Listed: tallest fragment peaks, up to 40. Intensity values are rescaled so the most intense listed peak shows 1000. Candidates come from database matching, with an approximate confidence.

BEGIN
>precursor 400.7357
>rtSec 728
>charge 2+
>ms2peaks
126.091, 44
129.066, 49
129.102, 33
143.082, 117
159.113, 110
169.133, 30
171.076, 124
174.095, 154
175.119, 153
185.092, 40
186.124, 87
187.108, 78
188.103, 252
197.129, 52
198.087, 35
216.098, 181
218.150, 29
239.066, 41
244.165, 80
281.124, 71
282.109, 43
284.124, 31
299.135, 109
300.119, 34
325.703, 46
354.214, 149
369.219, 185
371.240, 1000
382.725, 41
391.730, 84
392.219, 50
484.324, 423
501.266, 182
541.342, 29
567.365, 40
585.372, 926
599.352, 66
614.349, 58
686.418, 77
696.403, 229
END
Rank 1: NTTIPVR [0.99]
Calculated mass: 799.4552 Da | Error: +2.1 ppm | Intensity explained: 65% | Backbone bonds with an ion: 5 of 6 | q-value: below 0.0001 | Protein match: Chaperone protein DnaK (dnaK, B2UKV6) | Residues: 412-418 | Organism: Akkermansia muciniphila | Residues whose order the peaks leave open: P5-V6
Interpreted peaks:
- 169.133: internal PV-28
- 175.119: y(1)
- 188.103: a(2)
- 197.129: internal PV
- 198.087: b(2)-18
- 216.098: b(2)
- 299.135: b(3)-18
- 300.119: b(3)-17
- 354.214: y(3)-17
- 371.240: y(3)
- 391.730: precursor-18^2+
- 392.219: precursor-17^2+
- 484.324: y(4)
- 567.365: y(5)-18
- 585.372: y(5)
- 686.418: y(6)

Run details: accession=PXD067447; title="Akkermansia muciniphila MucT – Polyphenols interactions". organism=Akkermansia muciniphila ATCC BAA-835. Conditions of this sample: strain: MucT (ATCC BAA-835); material: cells; medium: basal medium; treatment: vehicle control; time: 21 h. Protease used: trypsin. Acquisition: HCD on Orbitrap Exploris 480.